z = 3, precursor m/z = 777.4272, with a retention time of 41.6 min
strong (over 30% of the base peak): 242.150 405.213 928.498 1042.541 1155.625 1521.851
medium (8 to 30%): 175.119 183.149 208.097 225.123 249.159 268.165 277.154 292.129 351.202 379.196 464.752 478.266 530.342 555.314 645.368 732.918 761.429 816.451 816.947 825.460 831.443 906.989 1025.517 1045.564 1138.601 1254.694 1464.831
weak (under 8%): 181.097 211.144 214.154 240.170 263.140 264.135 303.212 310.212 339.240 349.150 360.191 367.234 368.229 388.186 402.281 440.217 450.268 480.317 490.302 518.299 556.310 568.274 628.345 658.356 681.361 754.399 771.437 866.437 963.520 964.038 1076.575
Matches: {"LQYLYQGPIVLNPWDQVKR": "high, 99%"}
Error: +0.6 ppm; Matched intensity: 86%; Cleavages seen: 16 of 18; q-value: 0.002; Measured neutral mass: 2329.260 Da; Peptide ends: one end was not made by the enzyme; Order not shown by the fragments: L1-Q2, P8-I9
Peak annotations: y1 175.119, int. PI-CO 183.149, int. PI 211.144, a2 214.154, b2-NH3 225.123, b2 242.150, int. YL-CO 249.159, int. QY-CO 264.135, int. GPI 268.165, int. YL 277.154, int. QY 292.129, y2 303.212, int. PIV 310.212, int. YQG 349.150, int. GPIV 367.234, b3-NH3 388.186, y3 402.281, b3 405.213, int. YLY 440.217, y7++ 464.752, a4 490.302, b4 518.299, y4 530.342, int. QYLY 568.274, y5-NH3 628.345, y5 645.368, b5 681.361, y12++ 732.918, y13++ 761.429, y14-H2O++ 816.451, y14-NH3++ 816.947, y14++ 825.460, y6 831.443, b7 866.437, y15++ 906.989, y7 928.498, y8-NH3 1025.517, y8 1042.541, b9 1076.575, y9-NH3 1138.601, y9 1155.625, y10 1254.694, y12 1464.831, y13 1521.851

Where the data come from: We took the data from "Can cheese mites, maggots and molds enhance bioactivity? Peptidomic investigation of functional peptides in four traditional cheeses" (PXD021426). Organisms in this study: Bos taurus and Ovis aries. Sample details: material: cheese; extract: water extract, Folch upper phase, C18 SPE peptides. Proteins were cut into peptides with trypsin. The data come from Q Exactive.